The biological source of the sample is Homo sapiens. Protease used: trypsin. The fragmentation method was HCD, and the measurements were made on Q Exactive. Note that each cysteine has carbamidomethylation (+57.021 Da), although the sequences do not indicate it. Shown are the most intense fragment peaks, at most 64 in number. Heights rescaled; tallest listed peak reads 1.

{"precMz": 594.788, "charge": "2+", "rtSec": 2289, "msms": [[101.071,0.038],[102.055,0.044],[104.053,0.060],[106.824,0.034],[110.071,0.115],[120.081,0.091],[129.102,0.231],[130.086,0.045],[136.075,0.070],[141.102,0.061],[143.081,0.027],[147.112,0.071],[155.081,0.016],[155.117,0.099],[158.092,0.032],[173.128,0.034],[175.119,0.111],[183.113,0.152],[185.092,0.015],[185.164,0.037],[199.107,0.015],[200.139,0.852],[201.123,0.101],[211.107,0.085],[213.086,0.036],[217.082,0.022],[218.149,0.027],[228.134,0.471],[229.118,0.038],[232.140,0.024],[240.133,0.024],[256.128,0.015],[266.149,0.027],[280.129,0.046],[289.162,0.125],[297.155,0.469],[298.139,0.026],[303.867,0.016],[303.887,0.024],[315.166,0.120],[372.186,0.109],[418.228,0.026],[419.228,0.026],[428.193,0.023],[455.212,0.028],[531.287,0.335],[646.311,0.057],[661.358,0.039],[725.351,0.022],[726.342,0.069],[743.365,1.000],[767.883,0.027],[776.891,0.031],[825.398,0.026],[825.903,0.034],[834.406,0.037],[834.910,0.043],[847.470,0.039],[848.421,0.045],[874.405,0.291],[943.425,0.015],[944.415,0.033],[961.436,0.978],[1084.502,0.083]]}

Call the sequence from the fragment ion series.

The precursor ion (m/z 594.788, charge 2+) has a neutral mass of 1187.561 Da.

y series (read from the C-terminus; start 19.018, water plus a proton):
y1 175.119: +156.101 = R
y2 289.162: +114.043 = N
y4 531.287: +242.125 = perhaps E + L/I, or K + N (order unknown)
y5 646.311: +115.024 = D
y6 743.365: +97.054 = P
y7 874.405: +131.040 = M
y8 961.436: +87.031 = S
Delta mass, final y ion to intact peptide (MH+): 227.13 = perhaps A + R, or L/I + N, or Q + V (order unknown)

Take a proton (1.007) as the start and read the b series from the N-terminus:
b2 228.134: +227.127 = perhaps A + R, or L/I + N, or Q + V (order unknown)
b3 315.166: +87.032 = S

That gives [227.127]SMPD[242.125]NR; these steps do not settle the rest.

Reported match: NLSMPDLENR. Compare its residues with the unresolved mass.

- NL: calculated 227.127, observed 227.127
- LE: calculated 242.127, observed 242.125
The whole peptide comes to 1187.560 Da, against 1187.561 measured.

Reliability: 99%
Peak assignments:
743.37 y6
961.44 y8
200.14 a2
228.13 b2
297.16 b3-H2O
531.29 y4
874.41 y7
183.11 LS-H2O internal
289.16 y2
315.17 b3
175.12 y1
372.19 y6++
201.12 LS internal
211.11 b2-NH3
726.34 y6-NH3
104.05 Imm-M
646.31 y5
102.06 Imm-E
229.12 DL internal
213.09 PD internal
173.13 LS-CO internal
944.42 y8-NH3
158.09 y1-NH3
455.21 PDLE internal
298.14 b3-NH3
428.19 b4-H2O
725.35 y6-H2O
943.43 y8-H2O
185.09 PD-CO internal